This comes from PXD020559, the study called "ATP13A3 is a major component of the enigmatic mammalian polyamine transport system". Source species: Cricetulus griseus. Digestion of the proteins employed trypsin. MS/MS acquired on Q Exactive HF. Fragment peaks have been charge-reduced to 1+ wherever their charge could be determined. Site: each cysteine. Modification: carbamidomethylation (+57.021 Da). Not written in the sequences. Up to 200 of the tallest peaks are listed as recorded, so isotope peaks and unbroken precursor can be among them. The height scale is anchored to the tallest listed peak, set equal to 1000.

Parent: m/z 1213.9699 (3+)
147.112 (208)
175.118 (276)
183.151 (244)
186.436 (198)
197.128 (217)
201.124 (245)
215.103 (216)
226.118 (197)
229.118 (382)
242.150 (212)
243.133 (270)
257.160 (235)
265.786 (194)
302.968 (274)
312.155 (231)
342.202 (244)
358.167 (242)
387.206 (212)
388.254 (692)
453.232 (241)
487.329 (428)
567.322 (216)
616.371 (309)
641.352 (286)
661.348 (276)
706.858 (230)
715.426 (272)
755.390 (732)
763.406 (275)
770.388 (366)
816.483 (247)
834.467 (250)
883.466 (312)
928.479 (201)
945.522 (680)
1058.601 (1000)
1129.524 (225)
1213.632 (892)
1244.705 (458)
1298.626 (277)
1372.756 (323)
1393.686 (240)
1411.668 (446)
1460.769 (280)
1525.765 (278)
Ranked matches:
1) LVEGEINPGQTCLIIEDVVTSGASVLETVEVLQK (confidence 90%)
Modified residues: only the fixed ones | Calculated mass: 3638.8965 Da | Precursor error: -2.4 ppm | Backbone bonds with an ion: 15 of 33 | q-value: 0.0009 | Protein: Uridine 5'-monophosphate synthase (Umps, G3GSP0) | Protein positions: 108-141 | Precursor neutral mass: 3638.888 Da | Order not fixed by the main ion series: L1-E3, G4-I6, P8-C12, I14-S21, G22-A23, S24-V25, L32-Q33
Peaks accounted for: 1058.60 [y9]; 755.39 [b7]; 388.25 [y3]; 945.52 [y8]; 1244.71 [y11]; 1411.67 [b13]; 487.33 [y4]; 229.12 [internal-VE]; 1372.76 [y13]; 616.37 [y5]; 641.35 [b6]; 1298.63 [b12]; 715.43 [y6]; 243.13 [internal-EI]; 816.48 [y7]; 201.12 [internal-VT]; 342.20 [b3]; 1393.69 [b13-18]; 257.16 [y2-18]; 215.10 [internal-DV]; 242.15 [internal-LQ]; 387.21 [internal-CLI]; 147.11 [y1]; 928.48 [y8-17]